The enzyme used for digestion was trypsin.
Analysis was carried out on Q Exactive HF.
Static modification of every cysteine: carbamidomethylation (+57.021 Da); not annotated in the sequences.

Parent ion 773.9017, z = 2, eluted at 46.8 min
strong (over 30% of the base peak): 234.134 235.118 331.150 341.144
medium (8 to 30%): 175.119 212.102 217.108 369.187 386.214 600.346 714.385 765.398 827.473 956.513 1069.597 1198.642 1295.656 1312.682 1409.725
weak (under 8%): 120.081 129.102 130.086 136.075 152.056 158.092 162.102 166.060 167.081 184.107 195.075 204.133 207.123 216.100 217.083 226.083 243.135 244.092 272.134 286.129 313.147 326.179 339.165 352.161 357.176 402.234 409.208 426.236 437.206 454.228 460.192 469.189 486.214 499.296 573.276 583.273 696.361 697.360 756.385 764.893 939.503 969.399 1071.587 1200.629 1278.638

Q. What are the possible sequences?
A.
- HPNEIELNTLPNR, probability 99%

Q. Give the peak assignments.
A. 158.09: y1-NH3, 175.12: y1, 184.11: internal PN-CO, 207.12: a2, 212.10: internal PN, 217.11: b2-H2O, 226.08: internal NE-H2O, 235.12: b2, 243.14: internal EI, 244.09: internal NE, 272.13: y2-NH3, 331.15: b3-H2O, 339.17: internal NEI-H2O, 341.14: internal PNE, 357.18: internal NEI, 369.19: y3-NH3, 386.21: y3, 426.24: internal NTLP, 454.23: internal PNEI, 460.19: b4-H2O, 486.21: internal NEIE, 499.30: y4, 573.28: b5-H2O, 583.27: internal PNEIE, 600.35: y5, 696.36: y12-H2O++, 697.36: y6-NH3, 714.39: y6, 764.89: prec-H2O++, 765.40: prec-NH3++, 827.47: y7, 956.51: y8, 1069.60: y9, 1198.64: y10, 1295.66: y11-NH3, 1312.68: y11, 1409.73: y12

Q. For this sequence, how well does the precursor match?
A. The computed m/z is 773.9023; the error is therefore -0.7 ppm.

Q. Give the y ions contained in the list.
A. y1, y3, y4, y5, y6, y7, y8, y9, y10, y11 and y12.

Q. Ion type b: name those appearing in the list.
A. b2.

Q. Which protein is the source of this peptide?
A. Glycosyltransferase (PMI3114, B4F0S7, Proteus mirabilis), residues 89 to 101.